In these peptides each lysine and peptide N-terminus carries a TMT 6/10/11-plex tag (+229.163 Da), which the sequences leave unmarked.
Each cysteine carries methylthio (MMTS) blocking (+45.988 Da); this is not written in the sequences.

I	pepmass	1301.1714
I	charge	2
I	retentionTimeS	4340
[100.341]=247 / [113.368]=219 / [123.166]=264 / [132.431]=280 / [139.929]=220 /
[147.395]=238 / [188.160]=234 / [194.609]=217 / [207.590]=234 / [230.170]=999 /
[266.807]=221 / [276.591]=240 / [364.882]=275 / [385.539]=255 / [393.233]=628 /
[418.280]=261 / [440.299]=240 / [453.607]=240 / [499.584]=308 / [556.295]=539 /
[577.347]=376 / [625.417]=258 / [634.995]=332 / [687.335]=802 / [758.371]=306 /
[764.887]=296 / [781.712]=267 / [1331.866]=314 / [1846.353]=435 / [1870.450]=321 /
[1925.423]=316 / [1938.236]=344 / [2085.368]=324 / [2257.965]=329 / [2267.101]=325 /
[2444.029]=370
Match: YYMASPELDIQEVNAANSK
Conf.: fairly high
Modified residues: only the fixed ones
Elemental formula: C109[13C]8H183N25[15N]2O37S
Precursor error: +3.2 ppm
Share of listed intensity explained: 30%
Cleavages seen: 5 of 18
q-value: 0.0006
Protein: Protein-serine/threonine kinase (PDK2, G1U1W3)
Taxon: Oryctolagus cuniculus
Precursor neutral mass: 2600.328 Da
Residues whose order the peaks leave open: S5-A16, N17-K19
Ions assigned: 230.170 (intact tag), 393.233 (b1), 556.295 (b2), 577.347 (y3), 687.335 (b3), 758.371 (b4)

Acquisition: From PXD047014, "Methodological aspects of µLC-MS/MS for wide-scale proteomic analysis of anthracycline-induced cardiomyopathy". The sample derives from Oryctolagus cuniculus. The study tests whether microflow LC-MS/MS can replace nanoflow LC-MS/MS for deep TMT-based proteomics, applied to rabbit left ventricular myocardium from severe daunorubicin-induced cardiomyopathy. Three daunorubicin-treated and three saline control rabbits were TMT-labelled, pooled, and analysed after 1D or 2D (high-pH fractionation) separation. LV myocardium lysed in SDC/urea, TCEP/MMTS, acetone precipitation, Lys-C/trypsin digestion, TMT 10-plex labelling and pooling, high-pH reversed-phase fractionation, microflow (HALO C18, 1 mm) or nanoflow LC on Q Exactive Plus, positive mode MS2. Sample conditions: strain: New Zealand White; material: left ventricular myocardium; tmt channels: daunorubicin-treated and saline control, 3 animals each. Enzyme used for proteolysis: trypsin. The technique used to fragment the peptides was HCD.